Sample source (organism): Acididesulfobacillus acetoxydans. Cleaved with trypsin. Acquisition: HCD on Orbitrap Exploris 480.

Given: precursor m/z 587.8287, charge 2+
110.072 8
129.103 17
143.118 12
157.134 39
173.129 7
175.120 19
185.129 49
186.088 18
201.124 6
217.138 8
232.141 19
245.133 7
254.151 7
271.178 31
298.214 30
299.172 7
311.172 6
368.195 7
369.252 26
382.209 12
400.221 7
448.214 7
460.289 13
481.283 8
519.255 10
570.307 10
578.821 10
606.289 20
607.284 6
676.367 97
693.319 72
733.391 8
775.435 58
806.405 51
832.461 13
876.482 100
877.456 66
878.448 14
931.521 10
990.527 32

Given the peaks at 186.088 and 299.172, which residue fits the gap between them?
The gap equals 113.084 and corresponds to leucine or isoleucine (L/I), which has a residue mass of 113.084.

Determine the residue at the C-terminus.
Arginine, i.e. R.

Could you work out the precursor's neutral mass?
The expression (m/z − 1.00728) × 2 evaluates to 1173.643 Da.

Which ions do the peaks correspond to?
y1 +R (175.12), y4 +ALT (460.29), y6 +SE (676.37), y7 +V (775.44), y8 +T (876.48), b3 +AGG (186.09), b4 +L (299.17), b5 +T (400.22), b5-H2O (382.21), b6-H2O (481.28), a4 (271.18), precursor-H2O++ (578.82)

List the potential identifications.
AGGLTVSEALTR 99%